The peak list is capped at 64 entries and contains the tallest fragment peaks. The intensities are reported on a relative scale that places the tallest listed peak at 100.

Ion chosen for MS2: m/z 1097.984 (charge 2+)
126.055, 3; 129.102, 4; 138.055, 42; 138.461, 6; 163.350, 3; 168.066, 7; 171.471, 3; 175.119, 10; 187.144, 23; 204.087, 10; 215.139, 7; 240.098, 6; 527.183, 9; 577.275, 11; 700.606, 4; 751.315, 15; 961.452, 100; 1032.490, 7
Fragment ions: 175.12 y1 +R, 577.28 y6, 751.32 y7 +C[Propionamide], 961.45 y9 +PL, 1032.49 y10 +A, 215.14 b2 +TL, 187.14 a2
Match: TLEQTSDGDDTAPLC[Propionamide]SGGSNR 40%
Observed mass: 2193.953 Da

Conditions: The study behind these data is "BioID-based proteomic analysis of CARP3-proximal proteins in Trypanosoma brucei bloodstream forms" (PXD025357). Biological source: Trypanosoma brucei. Sample conditions: material: cells; time: bloodstream form. enzyme=trypsin. The mass spectrometer was Q Exactive. Fragments with a clear isotope pattern were recalculated as singly charged ions.